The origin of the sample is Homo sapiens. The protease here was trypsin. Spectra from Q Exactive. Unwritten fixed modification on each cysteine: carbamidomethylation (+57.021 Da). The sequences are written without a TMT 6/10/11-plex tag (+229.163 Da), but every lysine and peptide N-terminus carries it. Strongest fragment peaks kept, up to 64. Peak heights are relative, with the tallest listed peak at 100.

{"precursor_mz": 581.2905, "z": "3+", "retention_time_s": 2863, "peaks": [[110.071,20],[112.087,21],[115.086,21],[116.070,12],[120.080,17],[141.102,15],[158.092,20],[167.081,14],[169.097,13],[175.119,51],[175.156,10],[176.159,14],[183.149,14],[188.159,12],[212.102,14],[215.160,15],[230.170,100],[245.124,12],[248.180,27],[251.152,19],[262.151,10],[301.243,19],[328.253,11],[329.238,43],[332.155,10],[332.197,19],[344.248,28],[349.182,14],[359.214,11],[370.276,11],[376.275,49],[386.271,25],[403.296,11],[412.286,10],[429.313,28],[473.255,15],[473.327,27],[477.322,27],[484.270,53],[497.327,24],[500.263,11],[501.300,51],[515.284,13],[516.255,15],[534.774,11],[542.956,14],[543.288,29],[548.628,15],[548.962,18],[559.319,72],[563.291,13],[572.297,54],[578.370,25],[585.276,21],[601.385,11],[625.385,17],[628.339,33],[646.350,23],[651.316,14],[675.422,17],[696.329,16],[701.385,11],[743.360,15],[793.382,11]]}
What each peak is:
230.170	intact tag
559.319	y5
572.297	y10-H3PO4++
484.270	b2-NH3
501.300	b2
175.119	y1
628.339	y6-H3PO4
543.288	b7-H3PO4++
386.271	b1
112.087	imm R-NH3
158.092	y1-NH3
251.152	b2++
548.962	precursor-H3PO4+++ 13C
120.080	imm F
516.255	int DPFR
743.360	y7-H3PO4
548.628	precursor-H3PO4+++
349.182	y3
245.124	y2-NH3
500.263	b6-NH3++
262.151	y2
332.155	y3-NH3
Putative peptide: RDPFRDS[Phospho]PLSSR (99%)
Modified residues: phosphorylation on S7 | Elemental formula: C68[13C]4H118N22[15N]O25P | Calculated monoisotopic mass: 1740.8511 Da | Precursor mass error: -0.8 ppm | Bond coverage: 6 of 11 | Protein match: Heat shock protein beta-8 (HSPB8, Q9UJY1) | Position in protein: 18-29 | Precursor neutral mass: 1740.850 Da